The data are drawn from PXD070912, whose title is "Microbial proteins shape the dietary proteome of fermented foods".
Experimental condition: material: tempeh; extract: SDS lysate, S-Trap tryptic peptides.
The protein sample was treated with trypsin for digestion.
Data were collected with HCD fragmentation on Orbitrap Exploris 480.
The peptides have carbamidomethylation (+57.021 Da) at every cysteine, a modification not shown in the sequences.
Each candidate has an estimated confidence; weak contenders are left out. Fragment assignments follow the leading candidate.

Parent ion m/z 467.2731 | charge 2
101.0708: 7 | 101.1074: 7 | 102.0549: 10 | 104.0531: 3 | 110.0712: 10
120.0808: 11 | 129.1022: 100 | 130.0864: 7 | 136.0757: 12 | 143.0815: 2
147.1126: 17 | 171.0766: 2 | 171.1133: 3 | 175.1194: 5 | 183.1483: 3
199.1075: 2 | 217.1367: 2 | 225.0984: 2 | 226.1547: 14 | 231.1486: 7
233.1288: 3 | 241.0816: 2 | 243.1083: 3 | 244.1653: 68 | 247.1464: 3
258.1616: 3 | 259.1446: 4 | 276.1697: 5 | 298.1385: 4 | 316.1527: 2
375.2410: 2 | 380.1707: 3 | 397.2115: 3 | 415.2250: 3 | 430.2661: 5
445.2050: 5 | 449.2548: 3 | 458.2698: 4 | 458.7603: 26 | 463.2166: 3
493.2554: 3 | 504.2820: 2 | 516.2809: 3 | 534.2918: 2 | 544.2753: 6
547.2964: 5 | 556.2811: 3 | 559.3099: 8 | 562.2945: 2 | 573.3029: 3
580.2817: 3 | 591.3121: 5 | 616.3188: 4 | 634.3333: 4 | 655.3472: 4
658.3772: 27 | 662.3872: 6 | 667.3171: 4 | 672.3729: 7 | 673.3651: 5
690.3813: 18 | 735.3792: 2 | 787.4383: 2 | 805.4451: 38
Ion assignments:
y1 147.1126
y2 244.1653
y6 658.3772
y7 805.4451
b2 276.1697
b6 690.3813
b7 787.4383
y1-H2O 129.1022
y1-NH3 130.0864
y2-H2O 226.1547
b2-H2O 258.1616
b2-NH3 259.1446
b6-H2O 672.3729
a1 101.1074
a6 662.3872
p-H2O++ 458.2698
p-NH3++ 458.7603
imm. F 120.0808
First choice: KFSVDLPK - 90%
Mods: none | Formula: C44H72N10O12 | Mass error: -1.6 ppm | Intensity explained: 67% | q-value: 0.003 | Precursor neutral mass: 932.532 Da | Cleavage: one end was not made by the enzyme | Order not fixed by the main ion series: S3-L6